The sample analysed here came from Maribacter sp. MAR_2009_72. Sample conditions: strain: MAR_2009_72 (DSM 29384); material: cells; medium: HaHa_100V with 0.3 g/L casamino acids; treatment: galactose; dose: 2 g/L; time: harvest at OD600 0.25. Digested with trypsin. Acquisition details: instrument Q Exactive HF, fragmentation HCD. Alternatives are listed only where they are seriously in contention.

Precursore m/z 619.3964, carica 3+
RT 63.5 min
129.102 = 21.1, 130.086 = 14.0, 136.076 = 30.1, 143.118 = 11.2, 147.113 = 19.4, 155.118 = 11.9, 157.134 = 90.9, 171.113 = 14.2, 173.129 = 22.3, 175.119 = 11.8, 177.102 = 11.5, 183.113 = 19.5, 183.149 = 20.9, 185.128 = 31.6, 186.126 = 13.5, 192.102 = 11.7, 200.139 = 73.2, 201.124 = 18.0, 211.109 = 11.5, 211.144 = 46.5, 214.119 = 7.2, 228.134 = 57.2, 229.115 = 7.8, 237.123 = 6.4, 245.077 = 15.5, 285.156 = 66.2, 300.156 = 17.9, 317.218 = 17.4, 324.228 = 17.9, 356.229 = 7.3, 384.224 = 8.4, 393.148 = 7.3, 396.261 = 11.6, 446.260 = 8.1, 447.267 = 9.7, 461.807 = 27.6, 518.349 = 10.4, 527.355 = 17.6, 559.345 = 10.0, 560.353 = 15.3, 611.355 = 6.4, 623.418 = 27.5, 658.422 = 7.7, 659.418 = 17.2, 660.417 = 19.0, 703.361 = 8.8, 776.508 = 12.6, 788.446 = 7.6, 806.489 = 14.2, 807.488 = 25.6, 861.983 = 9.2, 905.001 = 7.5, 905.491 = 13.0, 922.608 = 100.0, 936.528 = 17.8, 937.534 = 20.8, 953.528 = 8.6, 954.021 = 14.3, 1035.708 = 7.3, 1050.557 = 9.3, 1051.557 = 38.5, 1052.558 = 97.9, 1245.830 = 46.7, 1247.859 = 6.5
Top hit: NLGINVPIIPGIKPIAVK
Estimated confidence: 0.90
Modified residues: none
Molecular formula: C88H154N22O21
Monoisotopic mass: 1855.1659 Da
Explained intensity: 40%
Backbone bonds with an ion: 8 of 17
Order not shown by the fragments: N1-L2, I4-V6, P7-I8, P10-K13, P14-I15, A16-V17
Ions assigned: 147.113 -> y1 +K, 317.218 -> y3 +AV, 527.355 -> y5 +PI, 922.608 -> y9, 461.807 -> y9²⁺, 518.349 -> y10²⁺ +I, 1245.830 -> y12 +PI, 623.418 -> y12²⁺, 228.134 -> b2 +NL, 285.156 -> b3 +G, 611.355 -> b6 +INV, 129.102 -> y1-H2O, 130.086 -> y1-NH3, 211.109 -> b2-NH3, 200.139 -> a2, 324.228 -> internal PII, 384.224 -> internal GINV, 396.261 -> internal PGIK